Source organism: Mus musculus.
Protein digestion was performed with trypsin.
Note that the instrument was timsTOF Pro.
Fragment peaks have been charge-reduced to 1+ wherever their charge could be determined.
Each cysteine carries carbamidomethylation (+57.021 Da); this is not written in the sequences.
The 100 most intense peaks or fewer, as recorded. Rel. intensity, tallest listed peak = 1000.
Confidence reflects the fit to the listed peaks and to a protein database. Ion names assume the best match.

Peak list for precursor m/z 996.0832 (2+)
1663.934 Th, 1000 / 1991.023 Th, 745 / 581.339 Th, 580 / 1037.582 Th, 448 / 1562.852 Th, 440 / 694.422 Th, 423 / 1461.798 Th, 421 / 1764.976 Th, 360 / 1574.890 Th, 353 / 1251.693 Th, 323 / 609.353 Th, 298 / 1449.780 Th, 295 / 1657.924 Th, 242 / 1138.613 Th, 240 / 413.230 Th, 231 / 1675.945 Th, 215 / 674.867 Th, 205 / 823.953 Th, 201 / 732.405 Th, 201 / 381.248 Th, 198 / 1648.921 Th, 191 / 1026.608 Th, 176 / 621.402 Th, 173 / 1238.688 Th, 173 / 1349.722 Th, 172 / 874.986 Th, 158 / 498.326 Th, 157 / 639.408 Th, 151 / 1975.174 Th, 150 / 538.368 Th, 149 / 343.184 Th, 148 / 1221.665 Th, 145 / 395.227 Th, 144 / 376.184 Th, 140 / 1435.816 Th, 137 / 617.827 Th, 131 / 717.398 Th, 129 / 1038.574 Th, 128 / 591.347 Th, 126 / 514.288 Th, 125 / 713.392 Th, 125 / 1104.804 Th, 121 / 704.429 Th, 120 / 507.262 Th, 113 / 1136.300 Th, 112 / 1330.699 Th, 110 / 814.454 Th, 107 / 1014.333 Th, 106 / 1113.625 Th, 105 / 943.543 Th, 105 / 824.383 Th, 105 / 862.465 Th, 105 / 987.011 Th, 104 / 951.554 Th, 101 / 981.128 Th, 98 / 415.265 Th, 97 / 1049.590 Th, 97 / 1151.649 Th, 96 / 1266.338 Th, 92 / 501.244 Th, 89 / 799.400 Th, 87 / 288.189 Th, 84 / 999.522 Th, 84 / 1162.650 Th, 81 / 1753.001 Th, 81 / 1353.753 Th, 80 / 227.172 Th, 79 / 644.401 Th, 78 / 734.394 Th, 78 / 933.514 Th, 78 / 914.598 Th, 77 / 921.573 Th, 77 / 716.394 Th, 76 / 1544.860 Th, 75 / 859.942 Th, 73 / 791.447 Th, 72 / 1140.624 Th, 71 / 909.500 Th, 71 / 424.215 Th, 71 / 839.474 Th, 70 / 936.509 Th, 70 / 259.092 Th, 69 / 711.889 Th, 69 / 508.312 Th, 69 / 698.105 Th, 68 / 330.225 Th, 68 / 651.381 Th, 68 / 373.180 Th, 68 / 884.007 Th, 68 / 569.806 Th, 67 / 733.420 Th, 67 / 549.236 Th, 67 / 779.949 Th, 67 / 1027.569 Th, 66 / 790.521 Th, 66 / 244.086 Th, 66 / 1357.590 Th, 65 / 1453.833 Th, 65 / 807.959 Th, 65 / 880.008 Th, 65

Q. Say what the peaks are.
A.
* 581.339 = y5+
* 694.422 = y6+
* 1037.582 = y9+
* 1138.613 = y10+
* 569.806 = y10++
* 1251.693 = y11+
* 1663.934 = y15+
* 1764.976 = y16+
* 227.172 = b2+
* 538.368 = b5+
* 639.408 = b6+
* 1675.945 = b15+
* 951.554 = b17++
* 933.514 = y8-NH3+
* 1435.816 = y13-H2O+
* 823.953 = y15-NH3++
* 621.402 = b6-H2O+
* 1151.649 = b11-H2O+
* 1657.924 = b15-H2O+
* 507.262 = QQIH internal

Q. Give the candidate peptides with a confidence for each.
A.
  LLTPITTLTSQQIHQILA: high, 99%

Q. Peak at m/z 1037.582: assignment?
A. m/z 1037.582 corresponds to y9+, i.e. the last 9 residues (SQQIHQILA), charge 1+.

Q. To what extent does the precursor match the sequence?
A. The computed m/z is 996.0804; the error is therefore +2.8 ppm.

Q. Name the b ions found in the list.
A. b2, b5, b6, b15 and b17.

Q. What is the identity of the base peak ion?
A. The peak at m/z 1663.934 is assigned to y15+, which represents the last 15 residues (PITTLTSQQIHQILA), charge 1+.